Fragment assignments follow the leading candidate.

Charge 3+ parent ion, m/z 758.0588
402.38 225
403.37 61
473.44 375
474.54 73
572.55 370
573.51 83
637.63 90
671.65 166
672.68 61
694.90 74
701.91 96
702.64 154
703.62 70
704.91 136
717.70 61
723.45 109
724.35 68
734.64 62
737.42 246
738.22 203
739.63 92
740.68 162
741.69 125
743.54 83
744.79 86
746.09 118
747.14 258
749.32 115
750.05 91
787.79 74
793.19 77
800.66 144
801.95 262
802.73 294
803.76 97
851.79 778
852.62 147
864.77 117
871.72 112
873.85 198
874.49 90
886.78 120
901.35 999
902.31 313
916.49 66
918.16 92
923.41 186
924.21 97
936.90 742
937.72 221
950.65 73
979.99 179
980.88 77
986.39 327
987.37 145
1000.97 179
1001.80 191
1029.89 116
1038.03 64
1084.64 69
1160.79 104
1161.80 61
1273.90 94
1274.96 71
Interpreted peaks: nothing assigned
Putative peptide: unassigned

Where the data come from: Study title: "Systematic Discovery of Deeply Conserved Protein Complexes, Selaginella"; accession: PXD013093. The biological material was derived from Selaginella moellendorffii. Native extract in Tris/NaCl/NP40 buffer; SEC or triple-column ion exchange (PolyWax, PolyWax, PolyCAT) HPLC fractionation; SP3 or ultrafiltration buffer exchange, reduction/alkylation, trypsin digest, C18 desalting; 75 min data-dependent LC-MS/MS on Orbitrap Fusion/Lumos. The sample: run type: fraction series; material: green tissue; extract: native protein extract, size exclusion chromatography; fraction: SEC fraction 23. Proteins were digested with trypsin. MS instrument: Orbitrap Fusion Lumos. Fragment tolerance: 0.5 m/z.